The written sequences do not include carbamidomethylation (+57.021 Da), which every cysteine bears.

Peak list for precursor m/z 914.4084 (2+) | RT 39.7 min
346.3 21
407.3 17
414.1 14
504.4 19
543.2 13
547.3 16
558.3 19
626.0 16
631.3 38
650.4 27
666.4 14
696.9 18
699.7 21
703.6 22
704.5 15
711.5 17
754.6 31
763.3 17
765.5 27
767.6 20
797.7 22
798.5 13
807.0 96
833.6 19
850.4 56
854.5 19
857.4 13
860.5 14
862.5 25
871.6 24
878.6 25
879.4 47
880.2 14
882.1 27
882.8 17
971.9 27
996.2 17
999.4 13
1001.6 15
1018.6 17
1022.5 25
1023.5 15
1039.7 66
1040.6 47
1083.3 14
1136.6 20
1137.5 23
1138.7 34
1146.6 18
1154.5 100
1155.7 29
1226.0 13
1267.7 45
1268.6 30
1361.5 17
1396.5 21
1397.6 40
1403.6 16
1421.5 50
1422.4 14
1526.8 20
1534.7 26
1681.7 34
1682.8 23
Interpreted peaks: y3 +LFK at 407.3, y5 +KD at 650.4, y6 +D at 765.5, y7 +N at 879.4, y8 +C at 1039.7, y9 +D at 1154.5, y10 +I at 1267.7, y11 +E at 1396.5, y13^2 +SE at 807.0, b12 at 1421.5, b12^2 at 711.5, b13 +L at 1534.7, b14 +F at 1681.7, y4-18 at 504.4, y7-17 at 862.5, y9-17 at 1137.5, y12-18^2 at 754.6, b4-18 at 414.1, b5-18 at 543.2, b12-18 at 1403.6, y8+i at 1040.6, y10+i at 1268.6, b12+i at 1422.4, b14+i at 1682.8
What it could be:
1) SQSEEIDCNDKDLFK | 99%
Theoretical neutral mass: 1826.7993 Da
Precursor error: +1.6 ppm
Backbone bonds with an ion: 11 of 14
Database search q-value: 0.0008
Taxon: Homo sapiens
Specificity: one end was not made by the enzyme

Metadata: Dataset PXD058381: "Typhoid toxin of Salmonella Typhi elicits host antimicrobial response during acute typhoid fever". The biological source of the sample is Homo sapiens. Experimental condition: material: blood plasma, immunodepleted of 14 abundant proteins. The peptides result from digestion with trypsin. Data were collected with CID fragmentation on LTQ Orbitrap Elite. Expect fragment mass errors of up to 0.5 m/z.